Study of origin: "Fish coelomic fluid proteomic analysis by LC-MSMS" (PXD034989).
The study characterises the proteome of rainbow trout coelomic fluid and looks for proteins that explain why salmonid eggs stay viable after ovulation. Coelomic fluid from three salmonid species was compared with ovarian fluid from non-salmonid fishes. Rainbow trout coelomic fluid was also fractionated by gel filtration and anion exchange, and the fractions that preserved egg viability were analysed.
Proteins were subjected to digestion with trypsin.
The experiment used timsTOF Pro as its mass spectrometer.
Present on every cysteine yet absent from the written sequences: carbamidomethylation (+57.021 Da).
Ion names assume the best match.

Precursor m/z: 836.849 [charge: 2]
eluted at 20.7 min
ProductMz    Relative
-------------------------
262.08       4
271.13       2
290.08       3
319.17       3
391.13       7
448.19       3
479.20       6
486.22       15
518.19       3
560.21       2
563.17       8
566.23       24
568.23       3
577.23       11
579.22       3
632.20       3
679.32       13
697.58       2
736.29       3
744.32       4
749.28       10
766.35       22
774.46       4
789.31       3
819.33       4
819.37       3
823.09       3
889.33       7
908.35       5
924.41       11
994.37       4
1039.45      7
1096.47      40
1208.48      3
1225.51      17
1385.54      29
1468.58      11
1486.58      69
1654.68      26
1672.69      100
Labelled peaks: y3 = 319.17, y4 = 479.20, y5 = 566.23, y6 = 679.32, y7 = 766.35, y9 = 924.41, y10 = 1039.45, y11 = 1096.47, y12 = 1225.51, y13 = 1385.54, y14 = 1486.58, b4 = 448.19, b5 = 577.23, b7 = 749.28, b10 = 994.37, y8-H2O = 819.37, y12-NH3 = 1208.48, y14-H2O = 1468.58, b9-H2O = 889.33, precursor = 1672.69, int TC = 262.08, int CE = 290.08, int TCE = 391.13
Top hit: SVTCEGDSASLSCGSR
Posterior probability: 99%
PTMs: only the fixed ones; Chemical formula: C62H105N21O29S2; Intensity explained: 81%